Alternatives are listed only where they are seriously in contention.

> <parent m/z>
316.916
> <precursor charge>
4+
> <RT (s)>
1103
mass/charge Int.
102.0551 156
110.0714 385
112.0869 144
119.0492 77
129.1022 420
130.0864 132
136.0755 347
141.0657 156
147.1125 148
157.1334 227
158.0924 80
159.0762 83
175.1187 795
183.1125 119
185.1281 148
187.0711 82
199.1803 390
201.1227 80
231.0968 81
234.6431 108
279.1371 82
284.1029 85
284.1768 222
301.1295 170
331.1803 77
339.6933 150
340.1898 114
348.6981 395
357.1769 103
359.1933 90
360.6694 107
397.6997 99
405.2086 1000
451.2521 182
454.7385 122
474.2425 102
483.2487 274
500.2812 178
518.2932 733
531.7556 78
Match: IADGPDEVHRR - confident, 99%
Monoisotopic mass: 1263.6320 Da | Share of listed intensity explained: 46% | Cleavages seen: 7 of 10 | Organism: Mytilus edulis | Residues the ladder does not order: I1-A2, P5-D6, H9-R10
Identified fragments: 175.1187 is y1; 234.6431 is y3(2+); 284.1768 is y4(2+); 348.6981 is y5(2+); 454.7385 is y7(2+); 483.2487 is y8(2+); 185.1281 is b2; 357.1769 is b4; 158.0924 is y1-17; 451.2521 is y3-17; 339.6933 is y5-18(2+); 397.6997 is y6-17(2+); 474.2425 is y8-18(2+); 531.7556 is y9-18(2+); 157.1334 is a2; 159.0762 is int(AD-28); 187.0711 is int(AD); 102.0551 is imm. E; 110.0714 is imm. H; 112.0869 is imm. R-17

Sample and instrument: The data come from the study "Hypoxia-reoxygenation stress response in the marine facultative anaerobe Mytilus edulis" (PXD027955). The sample comes from Mytilus edulis. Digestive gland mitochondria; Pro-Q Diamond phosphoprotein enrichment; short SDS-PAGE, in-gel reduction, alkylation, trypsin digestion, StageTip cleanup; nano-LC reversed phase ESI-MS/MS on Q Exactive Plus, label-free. The sample: material: digestive gland mitochondria; extract: phosphoprotein enrichment; treatment: normoxic control. Protein cleavage by trypsin.